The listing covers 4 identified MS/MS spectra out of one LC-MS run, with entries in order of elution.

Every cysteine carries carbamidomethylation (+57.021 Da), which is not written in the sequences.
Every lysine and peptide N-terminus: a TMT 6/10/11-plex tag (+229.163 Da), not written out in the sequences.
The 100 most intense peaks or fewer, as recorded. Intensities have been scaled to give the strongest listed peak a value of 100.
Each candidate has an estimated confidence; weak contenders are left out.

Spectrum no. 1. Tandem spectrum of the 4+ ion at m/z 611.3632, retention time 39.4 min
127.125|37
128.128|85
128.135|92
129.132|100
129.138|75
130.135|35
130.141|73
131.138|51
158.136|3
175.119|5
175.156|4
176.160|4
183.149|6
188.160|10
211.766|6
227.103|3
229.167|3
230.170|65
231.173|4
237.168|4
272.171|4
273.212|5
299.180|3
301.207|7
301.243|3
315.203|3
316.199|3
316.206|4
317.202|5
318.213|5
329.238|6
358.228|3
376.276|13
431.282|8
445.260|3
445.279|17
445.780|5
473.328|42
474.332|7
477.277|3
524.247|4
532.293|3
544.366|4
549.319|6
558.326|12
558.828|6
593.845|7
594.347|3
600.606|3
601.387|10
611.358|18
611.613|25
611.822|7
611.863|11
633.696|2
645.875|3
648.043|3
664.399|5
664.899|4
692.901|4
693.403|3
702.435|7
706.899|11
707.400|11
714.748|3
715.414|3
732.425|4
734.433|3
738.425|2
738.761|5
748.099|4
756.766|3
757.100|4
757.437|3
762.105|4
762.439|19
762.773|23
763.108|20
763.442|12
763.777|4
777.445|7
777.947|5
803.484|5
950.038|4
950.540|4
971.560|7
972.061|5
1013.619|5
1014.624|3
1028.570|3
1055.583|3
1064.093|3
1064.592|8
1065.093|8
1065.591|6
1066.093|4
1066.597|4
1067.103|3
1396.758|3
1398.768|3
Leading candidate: AGSSKPEASRPLTTGAPK
Estimated confidence: secure, 99%
Calculated mass: 2441.4211 Da
Mass error: +1.1 ppm
Intensity explained: 76%
Observed mass: 2441.424 Da
Explained peaks:
| m/z | ion |
|---|---|
| 127.125 | tag reporter |
| 128.128 | tag reporter |
| 128.135 | tag reporter |
| 129.132 | tag reporter |
| 129.138 | tag reporter |
| 130.135 | tag reporter |
| 130.141 | tag reporter |
| 131.138 | tag reporter |
| 230.170 | tag ion |
| 231.173 | tag ion iso1 |
| 237.168 | y2(2+) |
| 273.212 | a1 |
| 301.207 | b1 |
| 358.228 | b2 |
| 376.276 | y1 |
| 445.260 | b3 |
| 445.279 | b5(2+) |
| 445.780 | b5(2+) iso1 |
| 473.328 | y2 |
| 474.332 | y2 iso1 |
| 477.277 | b10(3+) |
| 532.293 | b4 |
| 544.366 | y3 |
| 549.319 | b7-H2O(2+) |
| 558.326 | b7(2+) |
| 558.828 | b7(2+) iso1 |
| 593.845 | b8(2+) |
| 594.347 | b8(2+) iso1 |
| 601.387 | y4 |
| 611.358 | prec(4+) |
| 611.613 | prec(4+) iso1 |
| 611.863 | prec(4+) iso2 |
| 633.696 | b15(3+) |
| 664.399 | y11(2+) |
| 664.899 | y11(2+) iso1 |
| 702.435 | y5 |
| 706.899 | b10-NH3(2+) |
| 707.400 | b10-NH3(2+) iso1 |
| 714.748 | y17(3+) |
| 715.414 | b10(2+) |
| 777.445 | y13(2+) |
| 777.947 | y13(2+) iso1 |
| 803.484 | y6 |
| 950.038 | b15(2+) |
| 950.540 | b15(2+) iso1 |
| 1013.619 | y8 |
| 1014.624 | y8 iso1 |

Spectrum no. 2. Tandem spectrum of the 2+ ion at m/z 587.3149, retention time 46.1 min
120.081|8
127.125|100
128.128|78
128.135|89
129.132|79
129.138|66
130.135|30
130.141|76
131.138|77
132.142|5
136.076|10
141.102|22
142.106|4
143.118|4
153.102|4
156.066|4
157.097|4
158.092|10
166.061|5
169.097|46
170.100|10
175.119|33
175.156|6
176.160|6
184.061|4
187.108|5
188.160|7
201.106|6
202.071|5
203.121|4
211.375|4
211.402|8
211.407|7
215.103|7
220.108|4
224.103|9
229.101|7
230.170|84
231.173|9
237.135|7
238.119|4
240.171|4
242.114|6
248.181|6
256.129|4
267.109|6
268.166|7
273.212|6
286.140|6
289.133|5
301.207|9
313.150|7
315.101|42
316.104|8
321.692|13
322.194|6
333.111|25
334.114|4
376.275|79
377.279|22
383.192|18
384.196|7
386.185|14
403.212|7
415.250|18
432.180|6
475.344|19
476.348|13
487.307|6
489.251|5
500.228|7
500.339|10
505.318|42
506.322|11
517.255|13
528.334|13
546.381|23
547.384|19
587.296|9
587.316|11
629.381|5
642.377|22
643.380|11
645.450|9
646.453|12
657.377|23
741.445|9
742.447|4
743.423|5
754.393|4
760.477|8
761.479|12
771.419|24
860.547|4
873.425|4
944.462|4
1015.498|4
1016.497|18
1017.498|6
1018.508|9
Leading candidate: ANLENPMR
Estimated confidence: secure, 99%
Calculated mass: 1172.6175 Da
Mass error: -1.9 ppm
Intensity explained: 54%
Observed mass: 1172.615 Da
Explained peaks:
| m/z | ion |
|---|---|
| 127.125 | tag reporter |
| 128.128 | tag reporter |
| 128.135 | tag reporter |
| 129.132 | tag reporter |
| 129.138 | tag reporter |
| 130.135 | tag reporter |
| 130.141 | tag reporter |
| 131.138 | tag reporter |
| 132.142 | tag reporter iso1 |
| 158.092 | y1-NH3 |
| 175.119 | y1 |
| 230.170 | tag ion |
| 231.173 | tag ion iso1 |
| 273.212 | a1 |
| 289.133 | y2-NH3 |
| 301.207 | b1 |
| 386.185 | y3-NH3 |
| 403.212 | y3 |
| 415.250 | b2 |
| 500.228 | y4-NH3 |
| 500.339 | a3 |
| 517.255 | y4 |
| 528.334 | b3 |
| 587.316 | prec(2+) |
| 629.381 | a4 |
| 657.377 | b4 |
| 743.423 | a5 |
| 754.393 | b5-NH3 |
| 771.419 | b5 |
| 873.425 | y7 |

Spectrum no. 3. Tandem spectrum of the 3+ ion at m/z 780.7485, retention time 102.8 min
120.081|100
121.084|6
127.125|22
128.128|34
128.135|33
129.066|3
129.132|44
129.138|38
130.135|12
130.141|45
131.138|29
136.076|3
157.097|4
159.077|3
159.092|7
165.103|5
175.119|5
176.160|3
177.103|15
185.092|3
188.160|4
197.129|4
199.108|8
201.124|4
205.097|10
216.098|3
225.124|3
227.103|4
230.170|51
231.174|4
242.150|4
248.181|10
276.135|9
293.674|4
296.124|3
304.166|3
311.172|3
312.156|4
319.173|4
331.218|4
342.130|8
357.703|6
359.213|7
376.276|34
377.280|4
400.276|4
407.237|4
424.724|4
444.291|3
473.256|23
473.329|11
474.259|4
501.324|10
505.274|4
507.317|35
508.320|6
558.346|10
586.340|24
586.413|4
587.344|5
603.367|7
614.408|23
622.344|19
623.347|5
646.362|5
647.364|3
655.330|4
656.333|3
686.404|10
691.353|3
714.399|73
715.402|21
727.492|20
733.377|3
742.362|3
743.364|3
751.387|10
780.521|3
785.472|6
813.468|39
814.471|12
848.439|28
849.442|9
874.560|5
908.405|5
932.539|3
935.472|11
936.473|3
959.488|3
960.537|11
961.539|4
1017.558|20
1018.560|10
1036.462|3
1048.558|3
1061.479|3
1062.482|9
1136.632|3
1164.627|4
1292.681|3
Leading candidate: ENLQVFGFQLSPEDMK
Estimated confidence: secure, 99%
Calculated mass: 2339.2237 Da
Mass error: -0.0 ppm
Intensity explained: 81%
Observed mass: 2339.224 Da
Explained peaks:
| m/z | ion |
|---|---|
| 120.081 | immonium F |
| 121.084 | immonium F iso1 |
| 127.125 | tag reporter |
| 128.128 | tag reporter |
| 128.135 | tag reporter |
| 129.132 | tag reporter |
| 129.138 | tag reporter |
| 130.135 | tag reporter |
| 130.141 | tag reporter |
| 131.138 | tag reporter |
| 157.097 | internal-SP-CO |
| 177.103 | internal-FG-CO |
| 185.092 | internal-SP |
| 199.108 | internal-PE-CO |
| 201.124 | internal-LS |
| 205.097 | internal-FG |
| 227.103 | internal-PE |
| 230.170 | tag ion |
| 231.174 | tag ion iso1 |
| 242.150 | internal-LQ |
| 276.135 | internal-FQ |
| 304.166 | internal-VFG |
| 331.218 | a1 |
| 342.130 | internal-PED |
| 359.213 | b1 |
| 376.276 | y1 |
| 377.280 | y1 iso1 |
| 424.724 | y5(2+) |
| 473.256 | b2 |
| 474.259 | b2 iso1 |
| 507.317 | y2 |
| 508.320 | y2 iso1 |
| 558.346 | a3 |
| 586.340 | b3 |
| 587.344 | b3 iso1 |
| 622.344 | y3 |
| 623.347 | y3 iso1 |
| 686.404 | a4 |
| 714.399 | b4 |
| 715.402 | b4 iso1 |
| 733.377 | y4-H2O |
| 751.387 | y4 |
| 785.472 | a5 |
| 813.468 | b5 |
| 814.471 | b5 iso1 |
| 848.439 | y5 |
| 849.442 | y5 iso1 |
| 932.539 | a6 |
| 935.472 | y6 |
| 936.473 | y6 iso1 |
| 960.537 | b6 |
| 961.539 | b6 iso1 |
| 1017.558 | b7 |
| 1018.560 | b7 iso1 |
| 1048.558 | y7 |
| 1136.632 | a8 |
| 1164.627 | b8 |
| 1292.681 | b9 |

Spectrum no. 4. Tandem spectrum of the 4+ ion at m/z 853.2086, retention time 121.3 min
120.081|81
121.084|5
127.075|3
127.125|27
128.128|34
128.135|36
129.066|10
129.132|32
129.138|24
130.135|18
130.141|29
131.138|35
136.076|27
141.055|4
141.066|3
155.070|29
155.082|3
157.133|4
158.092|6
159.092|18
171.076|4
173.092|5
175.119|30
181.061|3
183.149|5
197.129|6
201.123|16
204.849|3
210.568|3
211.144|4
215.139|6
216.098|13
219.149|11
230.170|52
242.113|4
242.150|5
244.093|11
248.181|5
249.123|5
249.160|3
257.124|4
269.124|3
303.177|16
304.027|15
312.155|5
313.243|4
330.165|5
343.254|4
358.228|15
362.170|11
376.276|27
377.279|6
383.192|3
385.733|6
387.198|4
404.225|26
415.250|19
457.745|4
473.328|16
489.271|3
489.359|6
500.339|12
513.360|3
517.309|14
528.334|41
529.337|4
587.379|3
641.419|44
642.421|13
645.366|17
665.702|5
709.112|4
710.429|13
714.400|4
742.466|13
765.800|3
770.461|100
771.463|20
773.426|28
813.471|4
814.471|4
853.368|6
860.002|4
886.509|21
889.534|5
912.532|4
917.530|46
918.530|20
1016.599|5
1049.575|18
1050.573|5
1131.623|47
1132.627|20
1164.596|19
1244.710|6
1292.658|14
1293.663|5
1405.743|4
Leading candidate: QGLLEFVDITATNNTSAIQDYLQQLTGAR
Estimated confidence: probable, 90%
Calculated mass: 3408.7728 Da
Mass error: +9.5 ppm
Intensity explained: 80%
Observed mass: 3408.805 Da
Explained peaks:
| m/z | ion |
|---|---|
| 120.081 | immonium F |
| 121.084 | immonium F iso1 |
| 127.125 | tag reporter |
| 128.128 | tag reporter |
| 128.135 | tag reporter |
| 129.066 | internal-GA |
| 129.132 | tag reporter |
| 129.138 | tag reporter |
| 130.135 | tag reporter |
| 130.141 | tag reporter |
| 131.138 | tag reporter |
| 136.076 | immonium Y |
| 155.082 | internal-TA-H2O |
| 158.092 | y1-NH3 |
| 173.092 | internal-TA |
| 175.119 | y1 |
| 197.129 | internal-IT-H2O |
| 215.139 | internal-IT |
| 216.098 | internal-TN |
| 230.170 | tag ion |
| 242.150 | internal-IQ |
| 244.093 | internal-QD |
| 257.124 | internal-QQ |
| 303.177 | y3 |
| 312.155 | internal-DIT-H2O |
| 330.165 | internal-DIT |
| 358.228 | b1 |
| 362.170 | internal-FVD |
| 387.198 | y4-NH3 |
| 404.225 | y4 |
| 415.250 | b2 |
| 489.271 | internal-LEFV |
| 500.339 | a3 |
| 517.309 | y5 |
| 528.334 | b3 |
| 529.337 | b3 iso1 |
| 641.419 | b4 |
| 642.421 | b4 iso1 |
| 645.366 | y6 |
| 742.466 | a5 |
| 770.461 | b5 |
| 771.463 | b5 iso1 |
| 773.426 | y7 |
| 886.509 | y8 |
| 889.534 | a6 |
| 917.530 | b6 |
| 918.530 | b6 iso1 |
| 1016.599 | b7 |
| 1049.575 | y9 |
| 1050.573 | y9 iso1 |
| 1131.623 | b8 |
| 1132.627 | b8 iso1 |
| 1164.596 | y10 |
| 1244.710 | b9 |
| 1292.658 | y11 |
| 1293.663 | y11 iso1 |
| 1405.743 | y12 |

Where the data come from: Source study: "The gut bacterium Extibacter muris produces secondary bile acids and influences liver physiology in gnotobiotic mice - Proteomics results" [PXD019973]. organism=Mus musculus. Conditions of this sample: material: liver. The enzyme used for digestion was trypsin. The data come from Q Exactive HF.